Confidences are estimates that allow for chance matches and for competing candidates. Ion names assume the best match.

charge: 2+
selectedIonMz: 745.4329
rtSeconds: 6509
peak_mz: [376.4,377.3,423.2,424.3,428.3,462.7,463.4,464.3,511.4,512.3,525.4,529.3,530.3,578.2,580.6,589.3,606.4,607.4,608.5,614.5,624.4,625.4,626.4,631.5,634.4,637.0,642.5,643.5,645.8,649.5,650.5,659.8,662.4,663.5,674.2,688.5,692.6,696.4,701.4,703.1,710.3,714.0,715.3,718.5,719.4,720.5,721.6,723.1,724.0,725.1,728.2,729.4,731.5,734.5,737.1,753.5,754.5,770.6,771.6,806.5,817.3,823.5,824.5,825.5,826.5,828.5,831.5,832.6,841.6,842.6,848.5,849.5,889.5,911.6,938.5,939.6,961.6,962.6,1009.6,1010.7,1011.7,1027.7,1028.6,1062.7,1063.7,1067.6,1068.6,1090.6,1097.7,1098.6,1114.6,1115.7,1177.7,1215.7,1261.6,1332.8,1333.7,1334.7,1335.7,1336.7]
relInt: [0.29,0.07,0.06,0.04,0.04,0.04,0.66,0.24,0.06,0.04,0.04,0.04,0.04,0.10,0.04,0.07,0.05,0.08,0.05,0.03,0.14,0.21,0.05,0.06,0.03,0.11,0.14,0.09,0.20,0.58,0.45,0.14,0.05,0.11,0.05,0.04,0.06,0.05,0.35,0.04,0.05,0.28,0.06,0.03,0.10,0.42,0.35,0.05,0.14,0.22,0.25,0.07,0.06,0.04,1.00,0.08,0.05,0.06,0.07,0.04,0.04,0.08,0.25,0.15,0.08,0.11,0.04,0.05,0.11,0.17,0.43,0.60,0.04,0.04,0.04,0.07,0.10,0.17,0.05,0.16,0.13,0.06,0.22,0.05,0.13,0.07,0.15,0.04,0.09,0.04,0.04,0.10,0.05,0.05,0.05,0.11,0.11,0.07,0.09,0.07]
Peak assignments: 376.4 y1 +K[+229.1629], 463.4 y2 +S, 649.5 y3 +W, 720.5 y4 +A, 848.5 y5 +Q, 961.6 y6 +L, 1062.7 y7 +T, 428.3 b4, 529.3 b5 +T, 642.5 b6 +L, 770.6 b7 +Q, 841.6 b8 +A, 1027.7 b9 +W, 1114.6 b10 +S, 631.5 y3-H2O, 831.5 y5-NH3, 511.4 b5-H2O, 624.4 b6-H2O, 625.4 b6-NH3, 753.5 b7-NH3, 823.5 b8-H2O, 824.5 b8-NH3, 1009.6 b9-H2O, 1010.7 b9-NH3, 1097.7 b10-NH3, 614.5 a6, 377.3 y1 13C, 464.3 y2 13C, 626.4 b6-NH3 13C, 754.5 b7-NH3 13C, 825.5 b8-NH3 13C, 1011.7 b9-NH3 13C, 1098.6 b10-NH3 13C
Best match: VTLNTLQAWSK[+229.1629] (very strong)
Modifications: a TMT 6/10/11-plex tag on K11
Theoretical neutral mass: 1488.8503 Da
Share of listed intensity explained: 39%
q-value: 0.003
Source protein: Chromatin assembly factor 1 subunit B (CHAF1B, Q13112)
Stretches of unproven order: V1-N4

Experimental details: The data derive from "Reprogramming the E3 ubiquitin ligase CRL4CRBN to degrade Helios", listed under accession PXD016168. Origin (species): Homo sapiens. The sample: run type: fraction series; strain: Jurkat; material: cells; health: T-cell acute lymphoblastic leukemia cell line; time: 4 hours; tmt channels: vehicle (DMSO) x3, ALV1 1 µM, ALV2 1 µM; fraction: 16. Enzyme used for proteolysis: trypsin. MS instrument: Orbitrap Fusion Lumos | fragmentation: CID. The fragment scans are low resolution (about ±0.5 m/z).